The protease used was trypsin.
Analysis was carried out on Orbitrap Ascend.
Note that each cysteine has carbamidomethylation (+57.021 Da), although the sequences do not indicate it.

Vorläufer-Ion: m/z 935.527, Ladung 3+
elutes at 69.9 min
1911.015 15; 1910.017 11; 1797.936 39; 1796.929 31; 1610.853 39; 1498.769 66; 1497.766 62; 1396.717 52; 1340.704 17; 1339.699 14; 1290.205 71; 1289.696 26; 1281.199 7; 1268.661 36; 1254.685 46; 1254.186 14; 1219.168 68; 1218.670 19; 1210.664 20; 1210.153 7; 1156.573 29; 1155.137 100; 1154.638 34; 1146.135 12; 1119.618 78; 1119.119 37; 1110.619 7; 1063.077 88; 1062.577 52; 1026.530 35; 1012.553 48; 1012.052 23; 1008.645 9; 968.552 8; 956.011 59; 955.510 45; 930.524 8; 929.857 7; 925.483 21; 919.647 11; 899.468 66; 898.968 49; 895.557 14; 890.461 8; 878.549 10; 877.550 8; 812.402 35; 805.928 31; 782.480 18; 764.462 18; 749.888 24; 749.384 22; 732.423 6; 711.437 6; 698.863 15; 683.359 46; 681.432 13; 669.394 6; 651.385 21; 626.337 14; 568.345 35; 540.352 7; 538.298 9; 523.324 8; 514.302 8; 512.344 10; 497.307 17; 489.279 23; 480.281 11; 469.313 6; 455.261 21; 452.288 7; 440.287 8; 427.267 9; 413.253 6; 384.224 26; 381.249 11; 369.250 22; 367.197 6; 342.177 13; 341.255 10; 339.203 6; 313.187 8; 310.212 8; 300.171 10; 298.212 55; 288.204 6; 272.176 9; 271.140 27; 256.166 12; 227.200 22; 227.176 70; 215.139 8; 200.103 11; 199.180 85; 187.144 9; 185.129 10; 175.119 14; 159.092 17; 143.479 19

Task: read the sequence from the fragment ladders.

The precursor ion at m/z 935.527 carries charge 3+, so its neutral mass is 2803.559 Da.

y ladder, starting at 19.018 for water plus a proton, read from the C-terminus:
y1 175.119: +156.101 = R
y2 288.204: +113.085 = L/I
y4 489.279: +201.075 = a gap that may be N + S (this step gives no order)
y5 626.337: +137.058 = H
y6 683.359: +57.022 = G
y7 812.402: +129.043 = E
y8 925.483: +113.081 = L/I
y9 1026.530: +101.047 = T
y11 1268.661: +242.131 = a gap that may be E + L/I, or K + N (this step gives no order)
y12 1339.699: +71.038 = A
y13 1396.717: +57.018 = G
y14 1497.766: +101.049 = T
y15 1610.853: +113.087 = L/I
y16 1796.929: +186.076 = W
y17 1910.017: +113.088 = L/I
From the last y ion up to MH+: 894.55 = residues left unassigned

Start at 1.007 (a proton) and follow the b series from the N-terminus:
b2 227.176: +226.169 = possibly L/I + L/I
b3 298.212: +71.036 = A
b4 369.250: +71.038 = A
b5 497.307: +128.057 = Q
b6 568.345: +71.038 = A
b7 681.432: +113.087 = L/I
b8 782.480: +101.048 = T
b9 895.557: +113.077 = L/I
b10 1008.645: +113.088 = L/I

That gives [gap 226.169]AAQALTLLWLTGA[gap 242.131]TLEGH[gap 201.075]LR; these steps do not settle the rest. Any L could be I.

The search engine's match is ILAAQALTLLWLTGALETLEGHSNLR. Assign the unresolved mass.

226.169 = IL (calculated 226.168)
242.131 = LE (calculated 242.127)
201.075 = SN (calculated 201.075)
Peptide mass: 2803.560 Da (calculated).

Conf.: 99%
Fragment assignments: y1 at 175.119; y2 at 288.204; y4 at 489.279; y5 at 626.337; y6 at 683.359; y7 at 812.402; y8 at 925.483; y9 at 1026.530; y11 at 1268.661; y12 at 1339.699; y13 at 1396.717; y13^2 at 698.863; y14 at 1497.766; y14^2 at 749.384; y15 at 1610.853; y15^2 at 805.928; y16 at 1796.929; y16^2 at 898.968; y17 at 1910.017; y17^2 at 955.510; y18^2 at 1012.052; y19^2 at 1062.577; y20^2 at 1119.119; y21^2 at 1154.638; y22^2 at 1218.670; y23^2 at 1254.186; y24^2 at 1289.696; b2 at 227.176; b3 at 298.212; b4 at 369.250; b5 at 497.307; b6 at 568.345; b7 at 681.432; b8 at 782.480; b9 at 895.557; b10 at 1008.645; y16-NH3^2 at 890.461; y22-NH3^2 at 1210.153; y24-NH3^2 at 1281.199; b5-NH3 at 480.281; b8-H2O at 764.462; b9-H2O at 877.550; a2 at 199.180; a4 at 341.255; a5 at 469.313; a6 at 540.352; parent-NH3^3 at 929.857; int. LA at 185.129; int. LT-CO at 187.144; int. AQ at 200.103; int. LT at 215.139; int. LAA at 256.166; int. AAQ at 271.140; int. LW-CO at 272.176; int. LW at 300.171; int. QAL at 313.187; int. AAQA at 342.177; int. LAAQ at 384.224; int. LLW at 413.253; int. TLLW at 514.302; imm. W at 159.092; y14^2 isotope at 749.888; y16^2 isotope at 899.468; y17^2 isotope at 956.011; y18^2 isotope at 1012.553; y19^2 isotope at 1063.077; y20^2 isotope at 1119.618; y22-NH3^2 isotope at 1210.664; y24^2 isotope at 1290.205; y12 isotope at 1340.704; y14 isotope at 1498.769; y16 isotope at 1797.936; y17 isotope at 1911.015